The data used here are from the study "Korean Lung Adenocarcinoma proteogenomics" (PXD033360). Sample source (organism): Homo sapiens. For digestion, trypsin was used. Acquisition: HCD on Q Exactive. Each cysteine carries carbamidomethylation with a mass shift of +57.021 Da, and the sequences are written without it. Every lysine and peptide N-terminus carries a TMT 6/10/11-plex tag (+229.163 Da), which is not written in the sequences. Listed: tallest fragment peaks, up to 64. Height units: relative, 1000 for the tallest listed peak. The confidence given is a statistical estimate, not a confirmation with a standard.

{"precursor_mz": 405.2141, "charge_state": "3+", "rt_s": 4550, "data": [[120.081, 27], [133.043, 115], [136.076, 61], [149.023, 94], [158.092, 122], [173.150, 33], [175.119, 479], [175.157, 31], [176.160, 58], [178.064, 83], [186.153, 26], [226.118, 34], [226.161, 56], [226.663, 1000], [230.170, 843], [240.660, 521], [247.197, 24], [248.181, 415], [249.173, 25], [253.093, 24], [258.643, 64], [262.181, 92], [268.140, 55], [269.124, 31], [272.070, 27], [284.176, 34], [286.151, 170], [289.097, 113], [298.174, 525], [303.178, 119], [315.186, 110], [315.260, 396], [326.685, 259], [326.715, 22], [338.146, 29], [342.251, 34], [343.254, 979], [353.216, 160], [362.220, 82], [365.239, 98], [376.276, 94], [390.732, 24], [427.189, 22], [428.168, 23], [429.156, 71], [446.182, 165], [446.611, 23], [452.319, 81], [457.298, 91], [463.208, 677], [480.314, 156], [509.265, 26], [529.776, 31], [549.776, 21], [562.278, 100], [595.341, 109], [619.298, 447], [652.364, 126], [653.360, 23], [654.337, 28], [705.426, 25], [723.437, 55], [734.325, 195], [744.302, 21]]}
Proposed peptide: LHDGVCQR (prob. 0.99)
Chemical formula: C47[13C]4H85N16[15N]O15S
Theoretical neutral mass: 1212.6236 Da
Explained intensity: 67%
Protein: Uncharacterized protein C9orf85 (C9orf85, Q96MD7)
Assigned peaks:
133.04,Imm-C(cam)
158.09,y1-NH3
175.12,y1
230.17,intact tag
240.66,b2^2
253.09,internal HD
286.15,y2-NH3
289.10,internal CQ
298.17,b3^2
303.18,y2
315.26,a1
326.69,b4^2
343.25,b1
427.19,y7-H2O^2
446.18,y3-NH3
452.32,a2
463.21,y3
480.31,b2
562.28,y4
595.34,b3
619.30,y5
652.36,b4
734.33,y6